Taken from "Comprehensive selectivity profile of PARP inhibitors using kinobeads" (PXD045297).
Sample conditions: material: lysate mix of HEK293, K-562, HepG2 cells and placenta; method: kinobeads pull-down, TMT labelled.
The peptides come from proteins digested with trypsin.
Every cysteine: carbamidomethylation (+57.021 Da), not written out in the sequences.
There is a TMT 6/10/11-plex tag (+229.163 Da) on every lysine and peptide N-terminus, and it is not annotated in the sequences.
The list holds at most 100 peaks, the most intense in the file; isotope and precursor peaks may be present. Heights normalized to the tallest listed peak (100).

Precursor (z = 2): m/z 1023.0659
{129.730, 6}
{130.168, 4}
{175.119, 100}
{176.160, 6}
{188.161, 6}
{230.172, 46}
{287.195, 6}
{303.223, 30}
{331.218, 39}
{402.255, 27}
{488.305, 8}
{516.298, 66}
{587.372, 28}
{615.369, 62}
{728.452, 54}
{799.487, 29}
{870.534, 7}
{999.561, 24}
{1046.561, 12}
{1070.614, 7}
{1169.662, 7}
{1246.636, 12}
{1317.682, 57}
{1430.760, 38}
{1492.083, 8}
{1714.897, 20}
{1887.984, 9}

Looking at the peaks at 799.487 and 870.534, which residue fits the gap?
The spacing comes out at 71.047. That corresponds to alanine (A), residue mass 71.037.

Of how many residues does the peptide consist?
17 residues long.

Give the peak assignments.
- 175.119: y1
- 1046.561: y9
- 1246.636: y11
- 1317.682: y12
- 1714.897: y16
- 331.218: b1
- 402.255: b2
- 516.298: b3
- 615.369: b4
- 728.452: b5
- 799.487: b6
- 870.534: b7
- 999.561: b8
- 1070.614: b9
- 1169.662: b10
- 1430.760: b12
- 303.223: a1
- 488.305: a3
- 587.372: a4
- 230.172: intact tag

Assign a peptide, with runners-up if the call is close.
TANVIAAEAVTCLVIDR (confidence 99%)